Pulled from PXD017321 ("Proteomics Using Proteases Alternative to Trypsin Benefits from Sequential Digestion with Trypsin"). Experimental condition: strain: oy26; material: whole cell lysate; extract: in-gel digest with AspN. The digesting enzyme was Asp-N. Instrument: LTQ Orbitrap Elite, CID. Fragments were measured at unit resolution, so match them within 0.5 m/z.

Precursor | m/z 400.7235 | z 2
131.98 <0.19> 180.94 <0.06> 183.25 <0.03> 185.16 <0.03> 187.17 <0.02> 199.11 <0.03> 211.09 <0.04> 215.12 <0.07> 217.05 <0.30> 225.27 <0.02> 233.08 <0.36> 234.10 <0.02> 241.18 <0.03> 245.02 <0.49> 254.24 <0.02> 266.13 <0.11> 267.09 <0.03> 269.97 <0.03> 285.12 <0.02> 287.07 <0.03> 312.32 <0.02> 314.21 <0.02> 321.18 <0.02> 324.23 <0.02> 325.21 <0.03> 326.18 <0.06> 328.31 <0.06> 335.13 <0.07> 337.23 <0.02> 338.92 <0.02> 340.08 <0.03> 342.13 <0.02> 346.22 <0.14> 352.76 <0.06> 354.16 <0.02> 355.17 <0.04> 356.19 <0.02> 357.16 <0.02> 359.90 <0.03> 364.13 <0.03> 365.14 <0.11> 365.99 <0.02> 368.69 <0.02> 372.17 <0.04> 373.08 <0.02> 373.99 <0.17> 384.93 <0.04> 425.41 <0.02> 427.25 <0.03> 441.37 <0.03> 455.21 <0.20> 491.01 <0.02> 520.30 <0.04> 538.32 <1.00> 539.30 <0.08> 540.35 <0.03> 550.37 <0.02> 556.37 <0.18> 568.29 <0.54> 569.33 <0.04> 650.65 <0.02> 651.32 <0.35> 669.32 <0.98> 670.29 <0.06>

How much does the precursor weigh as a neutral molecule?
From (m/z − 1.00728) × 2 we get 799.432 Da.

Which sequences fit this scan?
DEPILTL
Confidence: very strong

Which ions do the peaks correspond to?
131.98 -> y1 +L, 233.08 -> y2 +T, 346.22 -> y3 +L, 556.37 -> y5 +PI, 245.02 -> b2 +DE, 342.13 -> b3 +P, 455.21 -> b4 +I, 568.29 -> b5 +L, 669.32 -> b6 +T, 215.12 -> y2-H2O, 441.37 -> y4-H2O, 651.32 -> b6-H2O, 217.05 -> a2, 427.25 -> a4, 569.33 -> b5 13C, 670.29 -> b6 13C

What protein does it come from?
Probable 5-methyltetrahydropteroyltriglutamate--homocysteine methyltransferase (met26, Q9UT19), residues 214 to 220.

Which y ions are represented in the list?
y1, y2, y3 and y5.

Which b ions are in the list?
b2, b3, b4, b5 and b6.

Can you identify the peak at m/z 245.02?
The signal at m/z 245.02 is annotated b2: the first 2 residues (DE), charge 1+.